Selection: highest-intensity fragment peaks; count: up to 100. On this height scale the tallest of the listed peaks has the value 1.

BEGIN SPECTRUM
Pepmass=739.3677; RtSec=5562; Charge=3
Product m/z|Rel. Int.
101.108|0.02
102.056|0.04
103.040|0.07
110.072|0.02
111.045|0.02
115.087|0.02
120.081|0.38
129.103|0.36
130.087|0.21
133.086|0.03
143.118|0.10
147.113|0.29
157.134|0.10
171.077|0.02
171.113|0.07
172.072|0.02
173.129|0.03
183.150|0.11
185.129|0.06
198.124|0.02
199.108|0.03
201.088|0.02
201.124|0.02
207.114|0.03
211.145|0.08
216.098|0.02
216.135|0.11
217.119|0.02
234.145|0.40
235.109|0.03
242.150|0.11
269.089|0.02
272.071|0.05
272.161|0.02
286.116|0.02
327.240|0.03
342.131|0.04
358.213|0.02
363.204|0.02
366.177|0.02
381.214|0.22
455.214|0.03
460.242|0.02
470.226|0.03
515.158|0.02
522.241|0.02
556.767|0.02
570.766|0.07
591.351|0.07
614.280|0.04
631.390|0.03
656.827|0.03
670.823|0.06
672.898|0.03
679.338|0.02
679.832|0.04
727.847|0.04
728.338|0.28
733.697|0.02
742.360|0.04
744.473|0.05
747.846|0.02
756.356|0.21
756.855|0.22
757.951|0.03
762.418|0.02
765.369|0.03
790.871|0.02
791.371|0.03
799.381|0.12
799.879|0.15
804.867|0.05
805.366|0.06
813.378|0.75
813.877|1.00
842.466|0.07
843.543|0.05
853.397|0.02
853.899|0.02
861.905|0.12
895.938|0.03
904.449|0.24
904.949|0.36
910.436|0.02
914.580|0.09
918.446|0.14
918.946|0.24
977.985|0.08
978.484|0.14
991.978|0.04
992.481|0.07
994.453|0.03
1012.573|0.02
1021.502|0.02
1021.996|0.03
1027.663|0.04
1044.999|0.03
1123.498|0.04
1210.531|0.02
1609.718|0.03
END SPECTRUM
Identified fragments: [(147.11, "y1+"), (234.15, "y2+"), (381.21, "y3+"), (591.35, "y5+"), (762.42, "y7+"), (272.07, "b3+"), (515.16, "b5+"), (570.77, "b10++"), (614.28, "b11++"), (670.82, "b12++"), (727.85, "b13++"), (756.36, "b14++"), (813.38, "b15++"), (861.91, "b16++"), (918.45, "b17++"), (991.98, "b18++"), (129.10, "y1-H2O+"), (130.09, "y1-NH3+"), (216.14, "y2-H2O+"), (217.12, "y2-NH3+"), (363.20, "y3-H2O+"), (842.47, "y15-H2O++"), (994.45, "b9-NH3+"), (1123.50, "b10-NH3+"), (1210.53, "b11-NH3+"), (747.85, "b14-NH3++"), (804.87, "b15-NH3++"), (853.40, "b16-NH3++"), (733.70, "precursor-NH3+++"), (286.12, "internal NGN"), (358.21, "internal PLF"), (101.11, "immonium K"), (102.06, "immonium E"), (120.08, "immonium F"), (756.86, "b14++ isotope"), (805.37, "b15-NH3++ isotope"), (813.88, "b15++ isotope"), (853.90, "b16-NH3++ isotope"), (918.95, "b17++ isotope"), (992.48, "b18++ isotope")]
Best match: C(pyrocam)GAENIRRAESLNGNPLFSK (moderate, 70%)
Observed mass: 2215.081 Da

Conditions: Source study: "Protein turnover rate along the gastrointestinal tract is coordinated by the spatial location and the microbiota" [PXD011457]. The sample originates from Mus musculus. Recorded for this sample: fraction: SAX fraction pH 11. Proteolytic enzyme: trypsin. The spectra were recorded with HCD fragmentation.